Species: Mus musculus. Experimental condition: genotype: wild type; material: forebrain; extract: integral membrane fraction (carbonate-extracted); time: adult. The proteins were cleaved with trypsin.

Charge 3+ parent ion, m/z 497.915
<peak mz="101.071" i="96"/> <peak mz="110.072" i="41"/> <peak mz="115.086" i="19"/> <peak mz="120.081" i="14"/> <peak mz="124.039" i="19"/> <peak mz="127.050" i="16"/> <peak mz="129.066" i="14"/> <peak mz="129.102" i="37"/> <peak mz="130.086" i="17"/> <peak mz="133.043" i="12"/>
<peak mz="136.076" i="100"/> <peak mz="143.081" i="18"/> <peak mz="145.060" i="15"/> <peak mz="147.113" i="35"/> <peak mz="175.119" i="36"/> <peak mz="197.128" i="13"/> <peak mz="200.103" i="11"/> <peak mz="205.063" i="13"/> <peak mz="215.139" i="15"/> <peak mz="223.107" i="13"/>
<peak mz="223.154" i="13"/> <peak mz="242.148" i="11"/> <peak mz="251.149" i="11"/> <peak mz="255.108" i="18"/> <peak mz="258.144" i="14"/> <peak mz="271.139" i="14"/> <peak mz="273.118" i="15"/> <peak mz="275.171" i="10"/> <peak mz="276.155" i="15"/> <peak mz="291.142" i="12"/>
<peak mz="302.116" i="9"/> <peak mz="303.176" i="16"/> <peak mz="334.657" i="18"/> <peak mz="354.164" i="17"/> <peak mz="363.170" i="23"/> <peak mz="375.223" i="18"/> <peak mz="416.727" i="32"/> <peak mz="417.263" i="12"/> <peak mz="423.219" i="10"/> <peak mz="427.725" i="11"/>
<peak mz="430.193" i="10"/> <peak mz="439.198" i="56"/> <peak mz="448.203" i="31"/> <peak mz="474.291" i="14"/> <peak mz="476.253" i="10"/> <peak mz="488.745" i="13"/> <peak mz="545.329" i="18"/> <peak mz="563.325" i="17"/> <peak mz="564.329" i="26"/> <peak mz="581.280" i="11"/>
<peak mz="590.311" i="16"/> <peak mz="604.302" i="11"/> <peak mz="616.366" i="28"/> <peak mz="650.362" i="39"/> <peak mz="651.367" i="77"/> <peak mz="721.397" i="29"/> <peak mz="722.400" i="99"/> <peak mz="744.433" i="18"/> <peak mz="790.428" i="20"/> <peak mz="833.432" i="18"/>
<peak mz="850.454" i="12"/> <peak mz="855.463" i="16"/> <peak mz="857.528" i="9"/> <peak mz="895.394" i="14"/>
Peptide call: AAQLC[Carbamidomethyl]GAGM[Oxidation]AAVVEK
Reliability: probable, 90%
Next best: none
Elemental formula: C61H106N18O21S2
Calculated monoisotopic mass: 1490.7221 Da
Share of listed intensity explained: 24%
Backbone bonds with an ion: 8 of 14
Precursor neutral mass: 1490.723 Da
Residues the ladder does not order: L4-M9
Fragment assignments: 101.07 = imm Q, 115.09 = a(2), 129.10 = y(1)-H2O, 130.09 = y(1)-NH3, 133.04 = imm C(cam), 143.08 = b(2), 147.11 = y(1), 258.14 = y(2)-H2O, 271.14 = b(3), 276.16 = y(2), 375.22 = y(3), 474.29 = y(4), 545.33 = y(5), 616.37 = y(6)
Probable co-eluting peptide: GSQASFLQR (2+, m/z 497.26): 145.06 = b(2), 175.12 = y(1), 273.12 = b(3), 303.18 = y(2), 563.33 = y(4), 650.36 = y(5), 721.40 = y(6)